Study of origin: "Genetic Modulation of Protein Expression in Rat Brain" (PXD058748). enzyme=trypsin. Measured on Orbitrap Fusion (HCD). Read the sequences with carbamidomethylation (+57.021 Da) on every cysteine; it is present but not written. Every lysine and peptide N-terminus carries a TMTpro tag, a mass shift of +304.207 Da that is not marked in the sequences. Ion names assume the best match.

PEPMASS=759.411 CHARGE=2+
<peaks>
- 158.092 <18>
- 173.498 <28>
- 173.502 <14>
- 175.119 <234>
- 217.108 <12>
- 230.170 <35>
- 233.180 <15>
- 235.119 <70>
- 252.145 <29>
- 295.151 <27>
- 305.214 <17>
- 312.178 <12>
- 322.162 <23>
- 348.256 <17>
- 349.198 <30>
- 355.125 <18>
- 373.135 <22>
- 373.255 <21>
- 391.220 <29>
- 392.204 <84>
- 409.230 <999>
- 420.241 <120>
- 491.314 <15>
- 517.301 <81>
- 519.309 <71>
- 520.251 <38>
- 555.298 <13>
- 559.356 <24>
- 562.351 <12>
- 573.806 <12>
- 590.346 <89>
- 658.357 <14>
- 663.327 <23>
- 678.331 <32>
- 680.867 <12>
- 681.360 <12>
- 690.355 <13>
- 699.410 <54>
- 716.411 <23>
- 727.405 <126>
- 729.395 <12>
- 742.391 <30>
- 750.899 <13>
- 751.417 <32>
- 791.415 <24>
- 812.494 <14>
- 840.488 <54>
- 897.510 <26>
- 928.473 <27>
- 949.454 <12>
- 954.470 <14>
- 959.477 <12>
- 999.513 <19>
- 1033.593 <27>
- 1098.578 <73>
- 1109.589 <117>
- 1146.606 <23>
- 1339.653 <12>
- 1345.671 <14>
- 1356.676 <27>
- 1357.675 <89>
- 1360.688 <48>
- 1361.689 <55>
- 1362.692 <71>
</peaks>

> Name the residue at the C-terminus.
Arginine (R)

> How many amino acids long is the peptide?
11 residues.

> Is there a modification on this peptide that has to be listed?
No modification to report.

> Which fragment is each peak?
  158.092 y1-NH3+
  175.119 y1+
  235.119 internal PH
  295.151 y2-NH3+
  305.214 cleaved tag
  312.178 y2+
  391.220 y3-H2O+
  392.204 y3-NH3+
  409.230 y3+
  420.241 b1+
  491.314 a2+
  519.309 b2+
  555.298 b8++
  562.351 a3+
  590.346 b3+
  678.331 y6+
  699.410 a4+
  727.405 b4+
  750.899 parent-NH3++
  791.415 y7+
  812.494 a5+
  840.488 b5+
  897.510 b6+
  928.473 y8+
  999.513 y9+
  1098.578 y10+
  1109.589 b8+

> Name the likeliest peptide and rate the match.
1. DVAHLGPDPHR, near certain

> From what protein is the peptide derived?
Dihydropyrimidinase-related protein 2 (Dpysl2, A0A8I6ANE0), residues 70 to 80.